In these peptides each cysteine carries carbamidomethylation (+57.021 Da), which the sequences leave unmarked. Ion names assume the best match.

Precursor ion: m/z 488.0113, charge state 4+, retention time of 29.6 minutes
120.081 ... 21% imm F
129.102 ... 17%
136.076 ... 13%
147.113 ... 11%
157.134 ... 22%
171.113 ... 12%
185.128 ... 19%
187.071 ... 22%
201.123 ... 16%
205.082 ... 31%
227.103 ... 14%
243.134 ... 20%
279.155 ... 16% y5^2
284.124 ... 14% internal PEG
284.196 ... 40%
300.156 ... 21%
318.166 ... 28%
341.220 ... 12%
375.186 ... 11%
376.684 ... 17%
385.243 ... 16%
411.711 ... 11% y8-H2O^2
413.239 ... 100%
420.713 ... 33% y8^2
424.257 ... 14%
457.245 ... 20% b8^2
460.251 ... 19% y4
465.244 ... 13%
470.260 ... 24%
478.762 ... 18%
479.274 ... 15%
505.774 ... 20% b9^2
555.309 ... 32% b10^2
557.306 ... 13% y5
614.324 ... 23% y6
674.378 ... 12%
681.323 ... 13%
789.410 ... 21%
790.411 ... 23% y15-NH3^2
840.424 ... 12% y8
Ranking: {"KHSQLFTAPVPEGPTSPR": "probable"}
Modifications: none
Theoretical neutral mass: 1948.0167 Da
Precursor mass error: -0.3 ppm
Bonds covered: 6 of 17
Measured neutral mass: 1948.016 Da
Order not shown by the fragments: K1-A8, P11-E12, T15-R18

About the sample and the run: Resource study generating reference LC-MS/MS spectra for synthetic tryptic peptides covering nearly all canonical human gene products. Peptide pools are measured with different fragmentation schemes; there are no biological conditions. Sample details: run type: standard. The experiment used HCD for fragmentation. Source: synthetic peptides.